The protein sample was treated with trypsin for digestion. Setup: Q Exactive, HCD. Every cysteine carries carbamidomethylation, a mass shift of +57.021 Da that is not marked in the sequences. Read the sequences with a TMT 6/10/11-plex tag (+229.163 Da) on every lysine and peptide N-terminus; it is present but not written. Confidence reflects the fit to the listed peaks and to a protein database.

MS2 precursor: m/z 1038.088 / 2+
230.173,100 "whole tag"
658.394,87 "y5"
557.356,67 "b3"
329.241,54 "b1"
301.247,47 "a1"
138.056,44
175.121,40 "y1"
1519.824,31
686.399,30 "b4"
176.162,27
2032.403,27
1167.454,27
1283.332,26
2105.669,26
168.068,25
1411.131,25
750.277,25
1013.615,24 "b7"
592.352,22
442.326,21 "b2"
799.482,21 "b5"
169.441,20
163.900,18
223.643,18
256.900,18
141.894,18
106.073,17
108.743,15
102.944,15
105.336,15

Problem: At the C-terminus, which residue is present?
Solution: R = arginine.

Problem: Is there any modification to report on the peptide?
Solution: No, nothing to report.

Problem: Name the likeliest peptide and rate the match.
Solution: VLDELTLSTTDLEIQR, probability 99%

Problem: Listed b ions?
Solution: b1, b2, b3, b4, b5 and b7.

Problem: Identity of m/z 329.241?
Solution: The ion b1 accounts for m/z 329.241: the first residue (V), charge 1+.

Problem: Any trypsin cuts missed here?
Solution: None were missed.